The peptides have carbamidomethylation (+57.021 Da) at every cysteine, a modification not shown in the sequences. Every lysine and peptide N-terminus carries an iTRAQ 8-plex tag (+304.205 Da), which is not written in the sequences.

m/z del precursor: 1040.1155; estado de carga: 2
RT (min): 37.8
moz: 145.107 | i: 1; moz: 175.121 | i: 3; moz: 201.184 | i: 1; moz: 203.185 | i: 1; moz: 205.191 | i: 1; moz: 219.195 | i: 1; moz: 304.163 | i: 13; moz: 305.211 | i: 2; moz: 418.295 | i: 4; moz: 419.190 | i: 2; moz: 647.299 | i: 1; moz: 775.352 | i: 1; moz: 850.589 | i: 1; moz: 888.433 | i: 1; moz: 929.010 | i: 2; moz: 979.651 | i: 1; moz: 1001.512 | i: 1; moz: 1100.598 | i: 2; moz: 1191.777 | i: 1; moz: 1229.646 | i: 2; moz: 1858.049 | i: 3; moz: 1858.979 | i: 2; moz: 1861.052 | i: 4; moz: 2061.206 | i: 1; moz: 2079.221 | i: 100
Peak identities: 175.121 y1 +R; 304.163 y2 +E; 419.190 y3 +D; 647.299 y5 +VE; 775.352 y6 +Q; 888.433 y7 +L; 1001.512 y8 +L; 1100.598 y9 +V; 1229.646 y10 +E; 418.295 b1 +L; 850.589 b2 +K; 979.651 b3 +E; 1191.777 b5 +VL; 2079.221 precursor; 305.211 intact tag
Proposed peptide: LKEVLLQVEDER
Estimated probability: 0.99
PTMs: only the fixed ones
Chemical formula: C78[13C]14H159N23[15N]2O28
Precursor mass error: -1.6 ppm
Cleavages seen: 10 of 11
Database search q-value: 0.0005
Protein's organism: Felis catus
Observed mass: 2078.216 Da

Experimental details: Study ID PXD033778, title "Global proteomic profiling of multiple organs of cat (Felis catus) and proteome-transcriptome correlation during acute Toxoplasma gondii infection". Species: Felis catus. The sample: time: 7 days post-infection. Proteins were cut into peptides with trypsin. Instrument = TripleTOF 5600.